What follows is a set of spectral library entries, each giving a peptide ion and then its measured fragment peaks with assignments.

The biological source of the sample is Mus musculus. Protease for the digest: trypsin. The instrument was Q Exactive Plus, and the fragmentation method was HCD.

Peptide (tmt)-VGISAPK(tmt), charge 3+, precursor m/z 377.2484
113.071 / 2%
141.102 / 2%
173.149 / 2%
176.159 / 2%
230.169 / 47% <intact tag>
236.177 / 1%
236.666 / 3%
237.167 / 83% <y2²⁺>
248.180 / 3%
280.911 / 1%
284.686 / 5%
298.921 / 2%
301.243 / 13% <a1>
317.202 / 3%
318.211 / 1%
319.208 / 1%
324.021 / 13%
329.237 / 20% <b1>
345.242 / 1%
358.264 / 2% <a2>
359.248 / 2% <y1-NH3>
375.271 / 3%
385.256 / 1%
386.259 / 76% <b2>
403.285 / 1%
471.347 / 22% <a3>
472.323 / 3%
473.327 / 100% <y2>
499.342 / 43% <b3>
542.383 / 2%
544.363 / 3% <y3>
556.365 / 1%
558.379 / 10% <a4>
567.363 / 2%
568.364 / 63% <b4-H2O>
586.374 / 43% <b4>
611.405 / 1%
629.417 / 6% <a5>
639.400 / 2% <b5-H2O>
657.411 / 5% <b5>
Certainty: probable

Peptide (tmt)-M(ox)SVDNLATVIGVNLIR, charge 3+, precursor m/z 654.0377
108.044 / 12%
109.076 / 33%
110.071 / 10%
120.081 / 12%
123.080 / 6%
133.086 / 10%
136.075 / 8%
155.081 / 7% <int(AT-H2O)>
158.092 / 8% <y1-NH3>
173.091 / 6% <int(AT)>
173.128 / 17% <int(TV-CO)>
175.118 / 44% <y1>
182.117 / 8%
183.112 / 7% <int(TV-H2O)>
185.164 / 8%
200.138 / 9% <int(NL-CO)>
201.101 / 22%
201.122 / 11% <int(TV)>
226.154 / 8%
228.133 / 10% <int(NL)>
230.076 / 14% <int(DN)>
230.169 / 26% <intact tag>
248.180 / 19%
254.149 / 7%
259.153 / 13%
268.159 / 14%
271.139 / 19% <int(GVN)>
271.175 / 10% <y2-NH3>
282.156 / 8%
288.202 / 8% <y2>
315.177 / 7%
339.669 / 6%
356.227 / 8%
362.172 / 6%
376.274 / 11%
377.203 / 8% <b1>
384.222 / 15% <int(IGVN)>
396.690 / 12%
421.233 / 9%
430.720 / 6%
453.232 / 38%
464.236 / 12% <b2>
499.305 / 7% <b3-CH4SO>
515.328 / 14% <y4>
519.240 / 9%
521.755 / 8%
563.304 / 20% <b3>
614.332 / 17% <b4-CH4SO>
614.395 / 16% <y5>
671.417 / 91% <y6>
678.330 / 25% <b4>
728.374 / 41% <b5-CH4SO>
784.500 / 68% <y7>
792.372 / 100% <b5>
815.402 / 5%
841.457 / 10% <b6-CH4SO>
883.569 / 16% <y8>
905.456 / 17% <b6>
912.493 / 5% <b7-CH4SO>
976.489 / 8% <b7>
984.615 / 27% <y9>
995.530 / 12%
1055.654 / 7% <y10>
1059.528 / 13% <b8-H2O>
Certainty: secure

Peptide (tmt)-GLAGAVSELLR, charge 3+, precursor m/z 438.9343
101.071 / 2%
102.055 / 4% <E immonium>
112.087 / 2% <R-NH3 immonium>
115.086 / 1%
143.117 / 1%
154.049 / 2%
156.113 / 4%
158.092 / 7% <y1-NH3>
159.112 / 2% <int(VS-CO)>
169.097 / 1% <int(VS-H2O)>
171.076 / 4%
175.118 / 34% <y1>
187.107 / 3% <int(VS)>
189.086 / 10% <int(SE-CO)>
199.071 / 1% <int(SE-H2O)>
199.180 / 5% <int(LL-CO)>
217.081 / 24% <int(SE)>
227.175 / 3% <int(LL)>
230.169 / 14% <intact tag>
234.660 / 1%
243.134 / 1% <int(EL)>
248.180 / 25%
264.670 / 1%
271.175 / 12% <y2-NH3>
287.191 / 14% <b1>
288.202 / 9% <y2>
298.138 / 1%
309.184 / 1% <y5²⁺>
330.165 / 13% <int(SEL)>
372.279 / 11% <a2>
384.259 / 5% <y3-NH3>
400.275 / 20% <b2>
401.285 / 30% <y3>
443.316 / 4% <a3>
470.307 / 1%
471.311 / 21% <b3>
500.336 / 2% <a4>
512.317 / 4% <y4-H2O>
528.333 / 100% <b4>
530.328 / 17% <y4>
570.373 / 1%
571.375 / 35% <a5>
578.412 / 5%
599.370 / 65% <b5>
617.359 / 76% <y5>
670.438 / 1%
698.434 / 4% <b6>
716.427 / 10% <y6>
767.458 / 1% <b7-H2O>
Certainty: secure